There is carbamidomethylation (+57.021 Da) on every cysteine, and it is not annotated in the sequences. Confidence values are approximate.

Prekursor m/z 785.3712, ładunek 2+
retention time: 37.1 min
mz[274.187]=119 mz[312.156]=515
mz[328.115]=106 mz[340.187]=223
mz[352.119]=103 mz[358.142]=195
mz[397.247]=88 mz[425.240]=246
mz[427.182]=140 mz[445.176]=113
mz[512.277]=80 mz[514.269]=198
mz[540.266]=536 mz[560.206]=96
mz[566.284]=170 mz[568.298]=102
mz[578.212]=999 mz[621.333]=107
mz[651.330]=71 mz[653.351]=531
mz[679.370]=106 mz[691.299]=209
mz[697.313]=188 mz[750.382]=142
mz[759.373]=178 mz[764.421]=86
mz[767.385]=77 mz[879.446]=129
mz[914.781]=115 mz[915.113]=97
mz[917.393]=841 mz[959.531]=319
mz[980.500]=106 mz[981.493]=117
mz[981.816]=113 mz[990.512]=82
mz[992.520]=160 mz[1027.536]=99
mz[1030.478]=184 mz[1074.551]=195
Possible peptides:
1. LDPDVLPELPEMSD (prob. 90%)
Chemical formula: C68H108N14O26S; Calculated monoisotopic mass: 1568.7280 Da; Explained intensity: 64%; Bond coverage: 5 of 13; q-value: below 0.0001; Protein's organism: Myxococcus xanthus; Measured neutral mass: 1568.728 Da
Fragment assignments:
312.156 → int. PDV
328.115 → int. DPD
340.187 → int. LPE
352.119 → y3
358.142 → int. PEM
425.240 → int. PDVL
427.182 → int. DPDV
445.176 → int. PEMS
540.266 → b5
560.206 → y5-H2O
566.284 → int. PELPE
578.212 → y5
653.351 → b6
691.299 → y6
879.446 → b8
917.393 → y8
1030.478 → y9

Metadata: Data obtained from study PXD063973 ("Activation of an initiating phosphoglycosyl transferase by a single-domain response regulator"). The sample is from Myxococcus xanthus DK 1622. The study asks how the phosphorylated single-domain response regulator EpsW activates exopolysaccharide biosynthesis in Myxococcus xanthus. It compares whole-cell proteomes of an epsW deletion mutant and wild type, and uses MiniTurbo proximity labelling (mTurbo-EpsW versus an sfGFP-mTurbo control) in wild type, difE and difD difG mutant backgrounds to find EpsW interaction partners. The sample: strain: DK1622 background; material: cells. Proteins were proteolysed with trypsin. MS instrument: Orbitrap Exploris 480 | fragmentation: HCD.